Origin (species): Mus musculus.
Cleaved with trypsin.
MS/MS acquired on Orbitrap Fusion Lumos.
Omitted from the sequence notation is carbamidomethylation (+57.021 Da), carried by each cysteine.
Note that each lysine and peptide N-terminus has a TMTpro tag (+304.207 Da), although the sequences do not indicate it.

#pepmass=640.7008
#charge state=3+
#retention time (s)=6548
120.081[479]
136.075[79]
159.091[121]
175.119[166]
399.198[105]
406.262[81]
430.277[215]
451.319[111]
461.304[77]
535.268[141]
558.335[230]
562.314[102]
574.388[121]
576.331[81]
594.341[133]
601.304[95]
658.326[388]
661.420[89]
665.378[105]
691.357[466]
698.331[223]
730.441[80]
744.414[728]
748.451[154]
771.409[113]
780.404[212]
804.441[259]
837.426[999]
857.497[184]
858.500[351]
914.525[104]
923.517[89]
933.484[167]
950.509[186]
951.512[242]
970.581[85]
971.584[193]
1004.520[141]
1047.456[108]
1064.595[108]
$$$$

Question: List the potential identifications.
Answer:
1. TSTADGLLLWQGVVR [99%]

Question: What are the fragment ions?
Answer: 159.091 = W immonium | 175.119 = y(1) | 406.262 = b(1) | 430.277 = y(4) | 558.335 = y(5) | 576.331 = b(3)-H2O | 594.341 = b(3) | 665.378 = b(4) | 744.414 = y(6) | 780.404 = b(5) | 837.426 = b(6) | 857.497 = y(7) | 950.509 = b(7) | 970.581 = y(8)
Likely also present: AADELEAFLGGGAPGSR, charge 3, m/z 641.34; its peaks: 562.314 = b(3) | 601.304 = y(7) | 658.326 = y(8) | 691.357 = b(4) | 771.409 = y(9) | 804.441 = b(5) | 933.484 = b(6) | 1004.520 = b(7)